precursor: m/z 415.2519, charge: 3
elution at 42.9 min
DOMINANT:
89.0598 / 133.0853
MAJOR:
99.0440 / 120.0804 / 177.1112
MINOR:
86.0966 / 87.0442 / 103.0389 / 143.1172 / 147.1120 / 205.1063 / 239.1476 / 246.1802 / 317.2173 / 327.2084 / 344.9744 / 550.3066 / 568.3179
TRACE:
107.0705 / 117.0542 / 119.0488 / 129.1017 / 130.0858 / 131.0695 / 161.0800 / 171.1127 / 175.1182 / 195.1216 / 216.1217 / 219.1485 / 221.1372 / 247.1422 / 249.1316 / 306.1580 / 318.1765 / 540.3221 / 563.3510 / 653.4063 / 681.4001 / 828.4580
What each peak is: Imm-L/I (86.0966); Imm-F (120.0804); y1-H2O (129.1017); y1-NH3 (130.0858); a2 (143.1172); y1 (147.1120); b2 (171.1127); y2 (246.1802); y3 (317.2173); internal FVA (318.1765); b3 (327.2084); b11-H2O++ (540.3221); b6-H2O (550.3066); y5 (563.3510); b6 (568.3179); a7 (653.4063); b7 (681.4001); b8 (828.4580)
Peptide candidates:
* AVRPGSLFVAVK: 0.99
Formula: C58H98N16O14; Calculated mass: 1242.7448 Da; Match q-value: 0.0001; Source protein: UDP-N-acetylmuramoyl-L-alanyl-D-glutamate--2,6-diaminopimelate ligase (murE, A0A0K2G7X0); Taxon: Nitrospira moscoviensis; Precursor neutral mass: 1242.734 Da

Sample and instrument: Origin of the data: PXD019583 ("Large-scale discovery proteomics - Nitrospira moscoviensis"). The sample was obtained from Nitrospira moscoviensis. The sample: run type: fraction series; strain: M-1; genome: NZ_CP011801.1; material: cells; medium: NOB mineral salts medium with nitrite; setting: membrane bioreactor, steady state; extract: soluble protein fraction, high pH reversed-phase fractionated; fraction: high pH fraction 7. The proteins were cleaved with trypsin. The mass spectrometer used for acquisition was Q Exactive.